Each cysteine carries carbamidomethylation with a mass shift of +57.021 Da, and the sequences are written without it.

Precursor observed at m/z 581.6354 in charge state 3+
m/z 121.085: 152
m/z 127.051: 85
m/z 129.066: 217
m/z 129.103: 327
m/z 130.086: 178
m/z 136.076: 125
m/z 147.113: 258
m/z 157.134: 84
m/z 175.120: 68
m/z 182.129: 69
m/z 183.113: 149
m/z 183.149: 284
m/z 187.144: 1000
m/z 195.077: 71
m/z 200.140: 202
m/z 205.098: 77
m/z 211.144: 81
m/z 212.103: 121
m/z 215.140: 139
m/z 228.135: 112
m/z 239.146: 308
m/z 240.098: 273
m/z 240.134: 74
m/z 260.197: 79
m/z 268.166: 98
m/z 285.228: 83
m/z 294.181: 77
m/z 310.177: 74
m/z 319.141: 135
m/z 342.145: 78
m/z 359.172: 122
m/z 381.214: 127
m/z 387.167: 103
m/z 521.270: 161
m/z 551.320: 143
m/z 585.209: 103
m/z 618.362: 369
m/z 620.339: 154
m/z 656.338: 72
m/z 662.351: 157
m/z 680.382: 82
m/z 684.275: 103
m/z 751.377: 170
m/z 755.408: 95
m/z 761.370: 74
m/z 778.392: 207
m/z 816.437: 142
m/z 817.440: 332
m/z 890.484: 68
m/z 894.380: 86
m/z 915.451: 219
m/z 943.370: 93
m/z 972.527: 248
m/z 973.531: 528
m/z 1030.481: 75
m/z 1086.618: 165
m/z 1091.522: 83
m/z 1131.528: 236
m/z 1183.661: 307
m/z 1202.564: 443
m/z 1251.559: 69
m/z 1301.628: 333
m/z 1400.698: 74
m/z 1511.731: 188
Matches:
- TLQVVATDHCPFNLK, probability 0.99
Chemical formula: C77H123N21O23S
Calculated monoisotopic mass: 1741.8821 Da
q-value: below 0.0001
Protein match: D-stereospecific phenylhydantoinase (hyuA, A0A0B7GRA5)
Position in protein: 312-326
Annotated peaks: 129.103 [y1-H2O] | 130.086 [y1-NH3] | 147.113 [y1] | 187.144 [a2] | 215.140 [b2] | 260.197 [y2] | 359.172 [int PFN] | 618.362 [y5] | 761.370 [y6-NH3] | 778.392 [y6] | 915.451 [y7] | 1030.481 [y8] | 1131.528 [y9] | 1202.564 [y10] | 1301.628 [y11] | 1400.698 [y12] | 1511.731 [y13-NH3]

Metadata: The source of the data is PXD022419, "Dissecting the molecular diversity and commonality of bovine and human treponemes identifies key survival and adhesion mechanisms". Experimental condition: organism: Treponema phagedenis; material: cell pellet. The protease here was trypsin. The mass spectrometer was Q Exactive.